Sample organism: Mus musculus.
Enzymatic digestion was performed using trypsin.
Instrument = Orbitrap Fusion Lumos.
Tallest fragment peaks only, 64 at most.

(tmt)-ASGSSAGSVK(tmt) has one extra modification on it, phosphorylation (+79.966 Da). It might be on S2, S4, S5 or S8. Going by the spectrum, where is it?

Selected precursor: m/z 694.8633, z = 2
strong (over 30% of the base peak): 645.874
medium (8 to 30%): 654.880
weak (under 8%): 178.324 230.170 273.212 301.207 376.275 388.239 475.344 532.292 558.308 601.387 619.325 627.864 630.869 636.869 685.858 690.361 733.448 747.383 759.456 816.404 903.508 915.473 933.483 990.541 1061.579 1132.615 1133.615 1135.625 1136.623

Ion(s) b5 at 619.325, b6 at 690.361 and b7 at 747.383: match for S8, no match for S5. There is a fit between b4 at 532.292, b6 at 690.361 and b7 at 747.383 and S8, and none between b4 at 532.292, b6 at 690.361 and b7 at 747.383 and S4. The site that agrees with b2 at 388.239, b6 at 690.361 and b7 at 747.383 is S8 and not S2. The peptide is (tmt)-ASGSSAGS(ph)VK(tmt), with the modification on S8.

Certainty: very strong, 99%
Ion assignments:
  230.17 whole tag
  273.21 a1
  301.21 b1
  376.28 y1
  388.24 b2
  475.34 y2
  532.29 b4
  601.39 y4-98
  619.33 b5
  645.87 p-98^2
  685.86 p-18^2
  690.36 b6
  747.38 b7
  759.46 y6-98
  816.40 b8-98
  903.51 y8-98
  915.47 b9-98
  990.54 y9-98